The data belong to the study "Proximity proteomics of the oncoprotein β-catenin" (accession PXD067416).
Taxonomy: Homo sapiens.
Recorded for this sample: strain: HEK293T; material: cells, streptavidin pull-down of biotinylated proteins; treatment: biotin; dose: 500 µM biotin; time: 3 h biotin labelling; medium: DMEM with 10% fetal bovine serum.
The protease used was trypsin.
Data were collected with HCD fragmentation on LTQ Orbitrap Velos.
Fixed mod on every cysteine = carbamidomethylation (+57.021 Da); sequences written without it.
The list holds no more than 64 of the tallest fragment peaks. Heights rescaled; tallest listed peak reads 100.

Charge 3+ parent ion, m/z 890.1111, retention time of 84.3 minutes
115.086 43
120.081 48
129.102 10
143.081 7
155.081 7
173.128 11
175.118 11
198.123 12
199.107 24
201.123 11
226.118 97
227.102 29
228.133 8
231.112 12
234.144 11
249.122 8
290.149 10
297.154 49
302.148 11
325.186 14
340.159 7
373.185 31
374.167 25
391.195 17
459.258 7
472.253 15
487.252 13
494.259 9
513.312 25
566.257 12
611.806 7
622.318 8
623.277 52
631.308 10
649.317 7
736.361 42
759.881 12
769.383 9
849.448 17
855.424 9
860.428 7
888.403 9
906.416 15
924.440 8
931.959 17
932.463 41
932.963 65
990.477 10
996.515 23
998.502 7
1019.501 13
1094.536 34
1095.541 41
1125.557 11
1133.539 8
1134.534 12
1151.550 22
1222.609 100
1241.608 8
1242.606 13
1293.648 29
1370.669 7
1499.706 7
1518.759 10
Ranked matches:
1. AAFTVSLDPGPLEQ[+0.9840]FPHSMEPQLR (0.70)
2. AAFTVSLDPGPLEQFPHSMEPQLR with an M+1 precursor (0.25)
The extra dalton could be deamidation or an isotope peak.
Taxon: Homo sapiens
Annotation (first sequence): 115.09 -> a2; 120.08 -> immonium F; 143.08 -> b2; 175.12 -> y1; 290.15 -> b3; 373.19 -> b4-18; 374.17 -> internal Q[+0.9840]FP; 391.20 -> b4; 472.25 -> b5-18; 494.26 -> internal PGPLE; 513.31 -> y4; 855.42 -> y14(2+); 860.43 -> y7; 932.46 -> y16(2+); 932.96 -> y16(2+)+i; 1094.54 -> y9; 1095.54 -> y9+i; 1241.61 -> y10; 1370.67 -> y11; 1499.71 -> y12